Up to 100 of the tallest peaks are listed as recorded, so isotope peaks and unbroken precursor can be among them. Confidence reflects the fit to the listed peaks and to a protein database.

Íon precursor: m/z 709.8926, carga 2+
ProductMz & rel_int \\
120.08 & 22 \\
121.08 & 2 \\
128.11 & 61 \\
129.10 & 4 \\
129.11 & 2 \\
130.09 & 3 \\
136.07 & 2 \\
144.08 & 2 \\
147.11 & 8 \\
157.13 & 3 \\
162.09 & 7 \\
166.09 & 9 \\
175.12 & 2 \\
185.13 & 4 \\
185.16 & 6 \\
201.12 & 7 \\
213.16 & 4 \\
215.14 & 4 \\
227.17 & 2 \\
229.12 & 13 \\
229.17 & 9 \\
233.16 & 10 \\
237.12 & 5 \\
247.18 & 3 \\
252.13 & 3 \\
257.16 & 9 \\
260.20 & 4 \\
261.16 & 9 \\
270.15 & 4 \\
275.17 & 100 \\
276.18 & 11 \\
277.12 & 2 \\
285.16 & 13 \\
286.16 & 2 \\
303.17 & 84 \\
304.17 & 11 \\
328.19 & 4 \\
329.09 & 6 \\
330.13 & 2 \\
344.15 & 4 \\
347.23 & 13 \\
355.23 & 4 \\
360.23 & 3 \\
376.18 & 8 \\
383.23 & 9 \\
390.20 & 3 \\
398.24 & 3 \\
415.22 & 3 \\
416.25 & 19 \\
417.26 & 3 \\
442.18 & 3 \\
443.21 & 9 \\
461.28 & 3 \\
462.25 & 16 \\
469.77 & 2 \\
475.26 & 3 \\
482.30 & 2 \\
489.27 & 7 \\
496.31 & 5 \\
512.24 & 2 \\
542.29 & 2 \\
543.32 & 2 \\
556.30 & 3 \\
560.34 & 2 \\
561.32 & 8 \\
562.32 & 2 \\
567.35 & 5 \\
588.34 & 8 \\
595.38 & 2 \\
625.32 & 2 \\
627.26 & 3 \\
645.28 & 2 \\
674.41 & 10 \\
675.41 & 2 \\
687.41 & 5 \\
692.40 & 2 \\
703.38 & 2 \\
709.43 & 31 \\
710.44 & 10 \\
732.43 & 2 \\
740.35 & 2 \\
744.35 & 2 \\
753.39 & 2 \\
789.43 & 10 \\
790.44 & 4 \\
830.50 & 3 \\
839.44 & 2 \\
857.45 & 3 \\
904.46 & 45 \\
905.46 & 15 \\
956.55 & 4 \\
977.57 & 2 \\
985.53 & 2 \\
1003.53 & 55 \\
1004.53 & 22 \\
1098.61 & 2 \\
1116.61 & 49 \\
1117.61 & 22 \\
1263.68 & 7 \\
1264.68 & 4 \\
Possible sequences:
1. (ac)-LFLVDDLVDSLK (prob. 0.99)
Modifications: acetylation on the N-terminus; Formula: C66H107N13O21; Calculated mass: 1417.7704 Da; Mass error: +0.1 ppm; Bond coverage: 11 of 11; Organism: Homo sapiens
Annotated peaks: 120.08 imm F; 121.08 imm F isotope; 128.11 a1; 129.10 y1-H2O; 129.11 a1 isotope; 130.09 y1-NH3; 147.11 y1; 185.16 int. LV-CO; 201.12 int. SL; 213.16 int. LV; 229.12 int. DL; 233.16 int. FL-CO; 260.20 y2; 261.16 int. FL; 275.17 a2; 276.18 a2 isotope; 285.16 b2-H2O; 286.16 b2-H2O isotope; 303.17 b2; 304.17 b2 isotope; 328.19 int. LVD; 330.13 int. VDD; 344.15 int. DDL; 347.23 y3; 360.23 int. FLV; 398.24 b3-H2O; 415.22 int. LVDS; 416.25 b3; 417.26 b3 isotope; 443.21 int. LVDD; 462.25 y4; 475.26 int. FLVD; 543.32 y5-H2O; 561.32 y5; 562.32 y5 isotope; 674.41 y6; 675.41 y6 isotope; 789.43 y7; 790.44 y7 isotope; 904.46 y8; 905.46 y8 isotope; 1003.53 y9; 1004.53 y9 isotope; 1116.61 y10; 1117.61 y10 isotope; 1263.68 y11

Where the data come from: organism=Homo sapiens. Sample details: strain: OVISE; material: cultured cells; genotype: ARID1A mutant with tet-inducible wild-type ARID1A; treatment: vehicle (DMSO); time: 96 h; medium: RPMI 1640 with 10% fetal calf serum. The digest was prepared with trypsin. These are HCD spectra.